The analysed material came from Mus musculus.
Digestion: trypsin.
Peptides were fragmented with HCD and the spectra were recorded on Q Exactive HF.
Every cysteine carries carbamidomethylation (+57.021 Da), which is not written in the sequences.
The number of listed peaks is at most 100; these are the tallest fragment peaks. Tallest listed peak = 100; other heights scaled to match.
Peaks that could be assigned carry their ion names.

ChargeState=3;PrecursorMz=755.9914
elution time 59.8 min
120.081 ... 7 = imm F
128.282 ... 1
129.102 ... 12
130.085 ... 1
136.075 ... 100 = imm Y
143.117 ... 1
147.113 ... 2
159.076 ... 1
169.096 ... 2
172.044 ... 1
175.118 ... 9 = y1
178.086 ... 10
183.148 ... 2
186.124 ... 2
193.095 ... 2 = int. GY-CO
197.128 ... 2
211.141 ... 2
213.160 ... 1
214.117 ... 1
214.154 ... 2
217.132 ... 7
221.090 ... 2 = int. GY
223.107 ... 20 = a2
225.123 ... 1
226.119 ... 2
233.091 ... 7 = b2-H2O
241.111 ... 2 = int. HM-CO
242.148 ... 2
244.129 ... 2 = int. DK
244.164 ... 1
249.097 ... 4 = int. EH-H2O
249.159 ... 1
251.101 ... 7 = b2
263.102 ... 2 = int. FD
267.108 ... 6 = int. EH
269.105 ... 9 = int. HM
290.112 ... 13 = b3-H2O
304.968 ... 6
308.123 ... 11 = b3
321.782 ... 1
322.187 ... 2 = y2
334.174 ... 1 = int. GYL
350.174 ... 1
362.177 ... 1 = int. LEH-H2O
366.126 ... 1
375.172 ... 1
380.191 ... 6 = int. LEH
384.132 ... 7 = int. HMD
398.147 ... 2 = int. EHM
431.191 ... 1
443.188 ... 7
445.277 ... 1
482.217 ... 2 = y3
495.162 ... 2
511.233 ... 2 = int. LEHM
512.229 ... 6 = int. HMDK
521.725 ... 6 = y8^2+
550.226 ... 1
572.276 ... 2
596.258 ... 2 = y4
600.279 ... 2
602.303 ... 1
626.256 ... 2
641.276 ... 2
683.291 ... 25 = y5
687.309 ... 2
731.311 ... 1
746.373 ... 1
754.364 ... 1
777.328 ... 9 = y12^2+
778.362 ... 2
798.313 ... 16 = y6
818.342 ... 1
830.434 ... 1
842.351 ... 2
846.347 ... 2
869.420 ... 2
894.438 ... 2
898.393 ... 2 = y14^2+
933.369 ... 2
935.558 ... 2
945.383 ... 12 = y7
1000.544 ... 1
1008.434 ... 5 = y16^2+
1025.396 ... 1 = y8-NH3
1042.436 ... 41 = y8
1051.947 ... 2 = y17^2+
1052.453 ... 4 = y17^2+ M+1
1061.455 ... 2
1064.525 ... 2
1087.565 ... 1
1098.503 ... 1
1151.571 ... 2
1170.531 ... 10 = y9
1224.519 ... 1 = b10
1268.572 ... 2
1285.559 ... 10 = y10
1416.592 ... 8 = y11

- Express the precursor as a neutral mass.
  Neutral mass: 2264.952 Da; formula: (m/z − 1.00728) × 3.

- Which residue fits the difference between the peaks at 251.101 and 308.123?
  The gap is 57.022, which matches glycine (G), residue mass 57.021.

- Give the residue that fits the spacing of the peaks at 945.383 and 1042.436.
  The spacing comes out at 97.053. That corresponds to proline (P), residue mass 97.053.

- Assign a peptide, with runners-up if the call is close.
  YSGYLEHMDKPFDSNCFR 99%

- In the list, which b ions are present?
  b2, b3 and b10.

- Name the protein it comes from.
  Inactive peptidyl-prolyl cis-trans isomerase FKBP6 (Fkbp6, Q91XW8), residues 61 to 78.

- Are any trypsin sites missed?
  No site was missed.